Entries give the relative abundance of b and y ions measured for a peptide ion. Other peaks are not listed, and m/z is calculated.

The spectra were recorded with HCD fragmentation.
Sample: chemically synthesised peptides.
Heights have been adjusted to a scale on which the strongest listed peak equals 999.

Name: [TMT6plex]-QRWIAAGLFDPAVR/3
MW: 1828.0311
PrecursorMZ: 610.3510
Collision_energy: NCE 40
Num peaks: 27
120.081 150 F immonium
175.119 290 y1
257.669 80 b2²⁺
274.187 20 y2
345.224 10 y3
350.708 40 b3²⁺
358.229 20 b1
407.250 40 b4²⁺
442.277 999 y4
442.769 60 b5²⁺
478.287 40 b6²⁺
506.798 150 b7²⁺
514.330 20 b2
557.304 10 y5
563.340 110 b8²⁺
636.874 40 b9²⁺
694.388 340 b10²⁺
700.409 10 b3
704.373 30 y6
742.914 10 b11²⁺
813.493 10 b4
874.478 20 y8
884.530 10 b5
945.515 20 y9
1012.589 50 b7
1016.552 20 y10
1125.673 20 b8

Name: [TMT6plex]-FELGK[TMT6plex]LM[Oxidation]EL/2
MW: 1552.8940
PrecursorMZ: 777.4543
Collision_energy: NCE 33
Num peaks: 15
377.239 509 b1
408.180 50 y3
506.281 839 b2
517.326 380 b5²⁺
573.868 619 b6²⁺
619.365 290 b3
647.386 340 b7²⁺
676.387 999 b4
711.907 549 b8²⁺
878.522 90 y5
935.543 170 y6
1033.645 50 b5
1048.627 120 y7
1146.729 40 b6
1177.670 130 y8

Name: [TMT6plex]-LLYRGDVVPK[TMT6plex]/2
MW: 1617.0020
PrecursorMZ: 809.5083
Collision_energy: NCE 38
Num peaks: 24
343.254 190 b1
376.276 130 y1
456.338 150 b2
473.328 999 y2
474.279 60 b6²⁺
500.311 20 y7²⁺
523.813 30 b7²⁺
572.397 80 y3
573.348 30 b8²⁺
581.843 10 y8²⁺
619.402 80 b3
621.874 20 b9²⁺
638.385 20 y9²⁺
671.465 110 y4
775.503 70 b4
786.492 20 y5
832.524 20 b5
843.514 60 y6
947.551 340 b6
999.615 10 y7
1046.620 90 b7
1145.688 130 b8
1162.678 20 y8
1275.762 10 y9

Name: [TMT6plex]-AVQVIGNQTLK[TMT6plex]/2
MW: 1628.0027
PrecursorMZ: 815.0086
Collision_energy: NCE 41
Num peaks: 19
301.207 709 b1
376.276 400 y1
400.276 490 b2
489.360 190 y2
528.334 999 b3
590.407 140 y3
627.403 450 b4
718.466 50 y4
740.487 140 b5
797.508 70 b6
832.509 50 y5
889.530 170 y6
911.551 70 b7
1002.615 80 y7
1039.610 40 b8
1101.683 40 y8
1140.657 20 b9
1229.741 20 y9
1328.810 10 y10

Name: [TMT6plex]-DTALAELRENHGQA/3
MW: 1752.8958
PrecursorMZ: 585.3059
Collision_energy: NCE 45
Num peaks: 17
218.114 30 y2
275.135 20 y3
345.197 509 b1
412.194 30 y4
446.245 460 b2
517.282 999 b3
550.319 190 b8²⁺
614.840 220 b9²⁺
630.366 579 b4
671.862 899 b10²⁺
701.403 350 b5
740.391 30 b11²⁺
768.902 40 b12²⁺
811.381 20 y7
830.446 390 b6
924.465 30 y8
943.530 60 b7

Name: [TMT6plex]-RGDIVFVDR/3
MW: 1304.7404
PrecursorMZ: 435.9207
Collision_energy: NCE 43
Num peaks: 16
175.119 420 y1
193.639 50 b1²⁺
222.150 30 b2²⁺
279.664 999 b3²⁺
290.146 50 y2
336.206 100 b4²⁺
385.740 110 b5²⁺
389.214 90 y3
443.293 10 b2
459.274 30 b6²⁺
536.283 150 y4
558.320 100 b3
635.351 50 y5
671.404 40 b4
748.435 30 y6
770.472 30 b5

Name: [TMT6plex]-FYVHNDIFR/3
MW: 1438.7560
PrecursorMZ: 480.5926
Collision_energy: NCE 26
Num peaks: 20
175.119 140 y1
322.187 70 y2
377.239 80 b1
388.718 410 b4²⁺
401.204 460 y6²⁺
435.271 210 y3
445.740 250 b5²⁺
450.738 20 y7²⁺
503.253 330 b6²⁺
532.270 30 y8²⁺
540.302 450 b2
550.298 310 y4
559.795 80 b7²⁺
633.329 30 b8²⁺
639.370 999 b3
664.341 949 y5
776.429 30 b4
801.400 170 y6
900.469 20 y7
1063.532 10 y8

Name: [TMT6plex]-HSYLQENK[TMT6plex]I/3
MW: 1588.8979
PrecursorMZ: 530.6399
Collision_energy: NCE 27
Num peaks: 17
132.102 90 y1
309.166 340 b3²⁺
365.708 320 b4²⁺
367.229 60 b1
429.737 999 b5²⁺
430.756 140 y5²⁺
454.261 210 b2
489.360 220 y2
494.258 559 b6²⁺
551.280 130 b7²⁺
603.403 609 y3
617.324 659 b3
729.909 70 b8²⁺
730.409 649 b4
732.445 639 y4
858.467 130 b5
860.504 200 y5

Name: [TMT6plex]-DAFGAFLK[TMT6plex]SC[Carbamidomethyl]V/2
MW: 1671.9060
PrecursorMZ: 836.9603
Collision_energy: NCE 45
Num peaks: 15
278.117 30 y2
345.197 999 b1
416.234 470 b2
563.303 240 b3
620.324 440 b4
654.889 30 b8²⁺
691.361 480 b5
722.407 100 y4
835.491 50 y5
838.430 230 b6
951.514 70 b7
982.559 20 y6
1110.618 20 y8
1257.686 10 y9
1328.723 10 y10

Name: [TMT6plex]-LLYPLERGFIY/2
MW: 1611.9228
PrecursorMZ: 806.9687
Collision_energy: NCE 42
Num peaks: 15
295.165 50 y2
343.254 999 b1
456.338 799 b2
557.845 100 b7²⁺
586.355 40 b8²⁺
619.402 839 b3
655.356 380 y5
659.890 50 b9²⁺
716.454 70 b4
784.399 40 y6
829.539 150 b5
958.581 120 b6
994.536 420 y8
1157.599 180 y9
1270.683 200 y10

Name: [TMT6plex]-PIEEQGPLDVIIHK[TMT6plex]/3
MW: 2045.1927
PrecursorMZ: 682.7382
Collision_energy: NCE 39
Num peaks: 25
257.171 529 y2²⁺
313.713 150 y3²⁺
370.255 60 y4²⁺
376.276 669 y1
419.789 50 y5²⁺
440.307 210 b2
477.303 20 y6²⁺
513.335 999 y2
569.350 210 b3
582.371 20 y8²⁺
610.882 20 y9²⁺
626.419 589 y3
698.392 250 b4
739.503 250 y4
826.451 420 b5
838.571 50 y5
883.472 579 b6
953.598 60 y6
1066.682 20 y7
1093.609 30 b8
1208.636 310 b9
1220.756 20 y9
1307.704 120 b10
1420.788 50 b11
1533.873 10 b12

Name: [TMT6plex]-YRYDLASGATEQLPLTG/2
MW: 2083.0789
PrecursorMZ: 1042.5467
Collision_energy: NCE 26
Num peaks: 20
177.087 40 y2
290.171 20 y3
387.224 450 y4
500.308 80 y5
664.346 20 b10²⁺
728.867 90 b11²⁺
792.896 649 b12²⁺
827.425 120 b4
849.438 999 b13²⁺
897.965 120 b14²⁺
940.509 60 b5
954.507 350 b15²⁺
1005.031 300 b16²⁺
1011.546 40 b6
1098.578 40 b7
1226.637 30 b9
1327.684 20 b10
1456.727 40 b11
1584.786 50 b12
1697.870 210 b13

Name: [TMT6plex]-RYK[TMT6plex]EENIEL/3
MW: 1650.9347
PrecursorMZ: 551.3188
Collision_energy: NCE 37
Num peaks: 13
132.102 246 y1
193.639 39 b1²⁺
261.145 26 y2
386.271 26 b1
453.800 26 b3²⁺
518.321 104 b4²⁺
549.335 13 b2
552.311 26 y7²⁺
582.843 156 b5²⁺
639.864 999 b6²⁺
696.406 182 b7²⁺
760.927 195 b8²⁺
1278.721 13 b6